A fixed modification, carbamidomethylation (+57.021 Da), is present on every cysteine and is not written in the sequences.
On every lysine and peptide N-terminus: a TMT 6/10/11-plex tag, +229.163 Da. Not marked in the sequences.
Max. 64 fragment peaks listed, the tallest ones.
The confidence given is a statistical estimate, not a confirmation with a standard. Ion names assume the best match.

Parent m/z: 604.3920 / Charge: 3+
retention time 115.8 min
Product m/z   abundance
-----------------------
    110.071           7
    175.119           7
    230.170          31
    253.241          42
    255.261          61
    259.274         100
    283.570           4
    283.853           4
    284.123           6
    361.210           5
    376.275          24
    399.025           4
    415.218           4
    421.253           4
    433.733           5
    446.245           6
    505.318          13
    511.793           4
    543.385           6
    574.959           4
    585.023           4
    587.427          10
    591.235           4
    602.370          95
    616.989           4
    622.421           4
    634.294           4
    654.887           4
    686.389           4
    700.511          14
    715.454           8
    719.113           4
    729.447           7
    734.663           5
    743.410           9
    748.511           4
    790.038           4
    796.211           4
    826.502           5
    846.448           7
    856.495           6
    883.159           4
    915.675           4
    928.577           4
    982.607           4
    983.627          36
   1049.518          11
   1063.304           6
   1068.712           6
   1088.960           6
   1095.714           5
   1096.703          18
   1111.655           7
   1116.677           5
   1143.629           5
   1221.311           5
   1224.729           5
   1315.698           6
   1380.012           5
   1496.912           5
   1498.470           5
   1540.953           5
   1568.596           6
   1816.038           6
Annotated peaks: 376.275 [y1+] | 505.318 [y2+] | 602.370 [y3+] | 715.454 [y4+] | 1111.655 [y8+] | 1224.729 [y9+] | 587.427 [b1+] | 700.511 [b2+] | 983.627 [b5+] | 1096.703 [b6+] | 1068.712 [a6+] | 284.123 [int(PGE)] | 230.170 [tag ion]
Candidate peptides:
* KLPGEIIPEK - high, 99%
PTMs: only the fixed ones
Molecular formula: C76[13C]12H150N15[15N]3O21
Monoisotopic mass: 1810.1537 Da
Precursor mass error: +0.3 ppm
Bond coverage: 7 of 9
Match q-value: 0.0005
Order taken from the database: P3-E5

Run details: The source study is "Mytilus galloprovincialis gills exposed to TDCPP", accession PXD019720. The sample derives from Mytilus galloprovincialis. Conditions of this sample: run type: fraction series; material: gills; mixed conditions: control, solvent control (acetone) and TDCPP 10 µg/L at 7 and 28 days; extract: high pH reversed-phase peptide fraction; fraction: fraction 6. Protease used: trypsin. Source instrument: LTQ Orbitrap Elite.